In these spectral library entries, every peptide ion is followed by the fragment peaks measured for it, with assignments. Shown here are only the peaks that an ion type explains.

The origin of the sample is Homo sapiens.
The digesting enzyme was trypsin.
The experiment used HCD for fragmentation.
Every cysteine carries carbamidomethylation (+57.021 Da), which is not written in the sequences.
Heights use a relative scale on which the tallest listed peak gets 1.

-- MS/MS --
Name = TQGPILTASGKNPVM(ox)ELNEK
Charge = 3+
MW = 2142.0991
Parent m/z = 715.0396
1) {127.09, 0.193} "internal GP-28"
2) {129.10, 0.766} "y1-18"
3) {147.11, 0.220} "y1"
4) {155.08, 0.472} "internal GP"
5) {183.15, 0.463} "internal PI-28"
6) {211.14, 0.241} "internal PI"
7) {212.10, 0.178} "b2-18"
8) {230.11, 1.000} "b2"
9) {268.17, 0.631} "internal GPI"
10) {287.13, 0.344} "b3"
11) {381.25, 0.161} "internal GPIL"
12) {390.20, 0.278} "y3"
13) {503.28, 0.226} "y4"
14) {632.32, 0.186} "y5"
15) {716.86, 0.168} "y13^2"
16) {767.38, 0.445} "y14^2"
17) {779.36, 0.261} "y6"
18) {823.92, 0.296} "y15^2"
19) {911.48, 0.482} "y8-64"
20) {925.50, 0.276} "y18-64^2"
21) {957.50, 0.296} "y18^2"
22) {958.00, 0.468} "y18^2 13C"
23) {975.48, 0.731} "y8"
24) {1025.53, 0.187} "y9-64"
25) {1089.52, 0.350} "y9"
26) {1361.67, 0.193} "y12"
27) {1432.69, 0.184} "y13"
28) {1533.75, 0.204} "y14"
Certainty: 99%